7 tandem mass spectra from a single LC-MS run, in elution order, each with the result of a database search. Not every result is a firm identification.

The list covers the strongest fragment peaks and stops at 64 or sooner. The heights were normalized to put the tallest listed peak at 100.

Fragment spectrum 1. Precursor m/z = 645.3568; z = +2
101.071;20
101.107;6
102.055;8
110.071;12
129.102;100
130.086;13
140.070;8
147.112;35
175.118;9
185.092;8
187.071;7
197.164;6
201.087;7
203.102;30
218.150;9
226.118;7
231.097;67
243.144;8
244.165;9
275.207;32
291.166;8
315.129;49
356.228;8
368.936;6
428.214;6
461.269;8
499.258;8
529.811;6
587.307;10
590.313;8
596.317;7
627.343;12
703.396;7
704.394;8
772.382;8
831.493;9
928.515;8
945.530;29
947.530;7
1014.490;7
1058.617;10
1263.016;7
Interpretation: TEINKLEADKK as its M+1 isotope
Probability: 90%
Peaks accounted for: 101.107 (immonium K), 102.055 (immonium E), 129.102 (y1-H2O), 130.086 (y1-NH3), 147.112 (y1), 187.071 (internal AD), 201.087 (internal EA), 203.102 (a2), 231.097 (b2), 243.144 (internal NK), 275.207 (y2), 356.228 (internal INK), 461.269 (y4), 529.811 (y9²⁺), 590.313 (y5), 703.396 (y6), 704.394 (y6 isotope), 831.493 (y7), 928.515 (y8-NH3), 945.530 (y8), 1058.617 (y9)

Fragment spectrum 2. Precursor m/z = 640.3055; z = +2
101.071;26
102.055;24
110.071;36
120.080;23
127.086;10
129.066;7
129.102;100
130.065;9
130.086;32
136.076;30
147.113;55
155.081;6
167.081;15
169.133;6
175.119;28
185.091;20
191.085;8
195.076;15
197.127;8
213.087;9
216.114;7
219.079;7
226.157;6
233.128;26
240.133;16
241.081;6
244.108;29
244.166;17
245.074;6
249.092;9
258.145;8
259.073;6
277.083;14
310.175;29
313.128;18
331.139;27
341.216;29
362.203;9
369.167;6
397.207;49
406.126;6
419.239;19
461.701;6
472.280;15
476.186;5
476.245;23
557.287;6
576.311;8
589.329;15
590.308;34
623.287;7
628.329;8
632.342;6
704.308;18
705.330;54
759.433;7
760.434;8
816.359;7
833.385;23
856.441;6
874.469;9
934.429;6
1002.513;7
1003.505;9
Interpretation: M[+15.9949]EENGLINSQK as its M+1 isotope
Probability: 95%
Peaks accounted for: 101.071 (immonium Q), 102.055 (immonium E), 129.102 (y1-H2O), 130.086 (y1-NH3), 147.113 (y1), 213.087 (b2-CH4SO), 249.092 (a2), 258.145 (y2-NH3), 259.073 (b2-H2O), 277.083 (b2), 362.203 (y3), 406.126 (b3), 476.245 (y4), 589.329 (y5), 759.433 (y7), 760.434 (y7 isotope), 1002.513 (y9)

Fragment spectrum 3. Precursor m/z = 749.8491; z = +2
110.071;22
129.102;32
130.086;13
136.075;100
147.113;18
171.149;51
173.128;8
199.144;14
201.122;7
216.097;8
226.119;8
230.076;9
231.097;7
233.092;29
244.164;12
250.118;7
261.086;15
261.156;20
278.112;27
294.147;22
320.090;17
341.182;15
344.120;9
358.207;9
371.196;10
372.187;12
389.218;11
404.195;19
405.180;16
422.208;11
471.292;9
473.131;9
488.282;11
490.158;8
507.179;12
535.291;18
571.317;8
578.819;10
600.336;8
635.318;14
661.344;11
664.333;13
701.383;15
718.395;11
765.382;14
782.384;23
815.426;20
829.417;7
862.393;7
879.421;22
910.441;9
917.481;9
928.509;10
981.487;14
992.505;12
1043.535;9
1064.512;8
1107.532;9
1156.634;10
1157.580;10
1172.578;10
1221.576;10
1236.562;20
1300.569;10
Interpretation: YNNDLNTEIQM[+15.9949]K
Probability: 99%
Peaks accounted for: 129.102 (y1-H2O), 130.086 (y1-NH3), 136.075 (immonium Y), 147.113 (y1), 250.118 (a2), 261.086 (b2-NH3), 278.112 (b2), 294.147 (y2), 344.120 (internal NND), 358.207 (y3-CH4SO), 404.195 (y3-H2O), 405.180 (y3-NH3), 422.208 (y3), 471.292 (y4-CH4SO), 490.158 (b4-NH3), 507.179 (b4), 535.291 (y4), 600.336 (y5-CH4SO), 664.333 (y5), 701.383 (y6-CH4SO), 765.382 (y6), 815.426 (y7-CH4SO), 862.393 (y7-NH3), 879.421 (y7), 928.509 (y8-CH4SO), 992.505 (y8), 1043.535 (y9-CH4SO), 1107.532 (y9), 1157.580 (y10-CH4SO), 1221.576 (y10)

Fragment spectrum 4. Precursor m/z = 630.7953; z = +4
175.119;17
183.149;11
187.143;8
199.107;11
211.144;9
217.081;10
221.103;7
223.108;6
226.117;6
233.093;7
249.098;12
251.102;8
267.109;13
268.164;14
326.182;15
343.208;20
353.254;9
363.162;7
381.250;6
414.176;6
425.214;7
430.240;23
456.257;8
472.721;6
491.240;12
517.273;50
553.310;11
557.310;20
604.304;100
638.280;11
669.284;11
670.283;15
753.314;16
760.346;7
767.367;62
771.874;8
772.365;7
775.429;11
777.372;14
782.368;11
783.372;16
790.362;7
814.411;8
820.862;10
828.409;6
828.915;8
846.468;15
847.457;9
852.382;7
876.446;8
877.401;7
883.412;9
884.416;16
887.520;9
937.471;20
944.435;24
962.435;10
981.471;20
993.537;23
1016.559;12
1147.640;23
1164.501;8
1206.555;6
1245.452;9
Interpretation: KRS[+79.9663]MSMEEADKPLGIYSSSPAR
Probability: 40%
Could also be: KRSMS[+79.9663]MEEADKPLGIYSSSPAR (35%)
Peaks accounted for, assuming the first: 175.119 (y1), 183.149 (internal PL-CO), 211.144 (internal PL), 223.108 (internal YS-CO), 233.093 (internal YS-H2O), 251.102 (internal YS), 268.164 (internal PLG), 326.182 (y3-NH3), 343.208 (y3), 381.250 (internal PLGI), 430.240 (y4), 517.273 (y5), 604.304 (y6), 767.367 (y7), 771.874 (b14-H3PO4²⁺), 820.862 (b14²⁺), 828.409 (b15-H3PO4²⁺), 828.915 (b15-H3PO4²⁺ isotope), 877.401 (b15²⁺), 937.471 (y9), 1245.452 (b10)

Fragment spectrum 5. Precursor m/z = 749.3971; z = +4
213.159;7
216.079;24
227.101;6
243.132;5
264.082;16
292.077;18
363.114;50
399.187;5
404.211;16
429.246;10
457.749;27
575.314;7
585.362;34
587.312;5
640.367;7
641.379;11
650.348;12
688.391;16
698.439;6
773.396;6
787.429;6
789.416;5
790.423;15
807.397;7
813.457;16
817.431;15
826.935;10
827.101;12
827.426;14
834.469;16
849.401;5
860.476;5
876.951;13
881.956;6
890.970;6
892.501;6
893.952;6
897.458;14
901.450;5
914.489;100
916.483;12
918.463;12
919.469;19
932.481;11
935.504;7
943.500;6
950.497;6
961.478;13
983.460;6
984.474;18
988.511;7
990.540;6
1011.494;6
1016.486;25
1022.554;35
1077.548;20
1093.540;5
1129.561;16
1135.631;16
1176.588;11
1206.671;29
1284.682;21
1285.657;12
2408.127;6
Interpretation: ISDTVKEQDIIVHTLSHYPELNNSIK as its M+1 isotope
Probability: 90%
Peaks accounted for: 399.187 (b4-H2O), 457.749 (y8²⁺), 575.314 (y5), 688.391 (y6), 773.396 (b7), 790.423 (b14²⁺), 817.431 (y7), 826.935 (y14²⁺), 881.956 (b16-NH3²⁺), 897.458 (y8-NH3), 901.450 (b8), 914.489 (y8), 950.497 (b17-NH3²⁺), 1016.486 (b9), 1077.548 (y9), 1129.561 (b10)

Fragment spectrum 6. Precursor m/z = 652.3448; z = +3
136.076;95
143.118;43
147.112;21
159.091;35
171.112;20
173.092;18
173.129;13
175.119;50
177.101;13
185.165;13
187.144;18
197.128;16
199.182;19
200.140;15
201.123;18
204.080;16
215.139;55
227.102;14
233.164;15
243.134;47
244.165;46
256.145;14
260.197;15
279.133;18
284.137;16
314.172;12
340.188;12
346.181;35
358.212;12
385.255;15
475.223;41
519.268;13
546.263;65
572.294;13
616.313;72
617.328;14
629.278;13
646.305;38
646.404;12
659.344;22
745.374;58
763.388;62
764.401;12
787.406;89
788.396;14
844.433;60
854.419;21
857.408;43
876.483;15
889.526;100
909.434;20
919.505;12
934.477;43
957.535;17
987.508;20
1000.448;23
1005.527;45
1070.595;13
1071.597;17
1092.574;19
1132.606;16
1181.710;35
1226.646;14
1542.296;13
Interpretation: LEAPWSAELLVVNYHGR as its M+1 isotope
Probability: 99%
Peaks accounted for: 136.076 (immonium Y), 159.091 (immonium W), 175.119 (y1), 215.139 (a2), 243.134 (b2), 314.172 (b3), 629.278 (y5-NH3), 646.305 (y5), 745.374 (y6), 844.433 (y7), 957.535 (y8), 1092.574 (b10-H2O)

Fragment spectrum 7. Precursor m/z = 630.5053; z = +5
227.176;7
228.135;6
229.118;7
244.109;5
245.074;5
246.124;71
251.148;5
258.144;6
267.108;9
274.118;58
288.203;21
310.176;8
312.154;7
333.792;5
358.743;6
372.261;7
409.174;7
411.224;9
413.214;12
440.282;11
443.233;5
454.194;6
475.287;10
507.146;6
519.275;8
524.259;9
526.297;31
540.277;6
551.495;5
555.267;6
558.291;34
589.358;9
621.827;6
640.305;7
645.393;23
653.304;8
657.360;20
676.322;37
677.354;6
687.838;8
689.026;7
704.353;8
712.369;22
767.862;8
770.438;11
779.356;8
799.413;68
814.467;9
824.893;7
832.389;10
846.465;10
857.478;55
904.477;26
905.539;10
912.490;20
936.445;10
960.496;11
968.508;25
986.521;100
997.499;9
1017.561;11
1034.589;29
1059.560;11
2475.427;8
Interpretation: EDINLAHGLQNFHIEC[+57.0215]NETISWIHEK as its M+1 isotope
Probability: 55%
Peaks accounted for: 245.074 (b2), 258.144 (y2-H2O), 413.214 (y3), 454.194 (b4-H2O), 526.297 (y4), 712.369 (y5), 799.413 (y6), 832.389 (b8-H2O), 912.490 (y7)

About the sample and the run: The origin of the sample is Mytilus edulis. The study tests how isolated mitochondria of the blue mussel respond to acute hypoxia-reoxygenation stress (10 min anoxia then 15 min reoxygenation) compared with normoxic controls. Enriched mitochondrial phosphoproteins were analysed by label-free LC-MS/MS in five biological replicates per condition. Experimental condition: material: digestive gland mitochondria; extract: phosphoprotein enrichment; treatment: hypoxia-reoxygenation (10 min anoxia, 15 min reoxygenation). Peptides were produced with trypsin as the protease. Tandem mass spectra were obtained on Q Exactive.